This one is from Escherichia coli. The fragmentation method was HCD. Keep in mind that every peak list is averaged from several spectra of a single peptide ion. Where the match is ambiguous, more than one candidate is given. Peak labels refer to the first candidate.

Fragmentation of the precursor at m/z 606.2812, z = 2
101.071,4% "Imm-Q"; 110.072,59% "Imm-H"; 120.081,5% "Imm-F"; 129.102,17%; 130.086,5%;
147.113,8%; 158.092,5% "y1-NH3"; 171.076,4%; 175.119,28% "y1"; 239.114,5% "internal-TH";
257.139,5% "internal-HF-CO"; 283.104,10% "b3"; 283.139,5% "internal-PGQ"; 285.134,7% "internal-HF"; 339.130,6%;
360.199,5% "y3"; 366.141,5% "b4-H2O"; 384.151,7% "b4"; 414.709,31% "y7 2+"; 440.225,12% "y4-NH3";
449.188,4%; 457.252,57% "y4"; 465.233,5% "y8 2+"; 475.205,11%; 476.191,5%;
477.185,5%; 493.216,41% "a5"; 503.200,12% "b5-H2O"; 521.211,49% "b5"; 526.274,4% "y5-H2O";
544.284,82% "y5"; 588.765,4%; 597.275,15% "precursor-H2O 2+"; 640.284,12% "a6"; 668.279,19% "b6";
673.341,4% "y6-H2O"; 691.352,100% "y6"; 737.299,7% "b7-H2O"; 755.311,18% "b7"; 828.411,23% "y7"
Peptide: Q[Gln->pyro-Glu]GNTHFSPGQR (firm)
Modified residues: cyclisation to pyroglutamate on Q1
Elemental formula: C51H74N18O17
Calculated mass: 1210.5479 Da
Explained intensity: 90%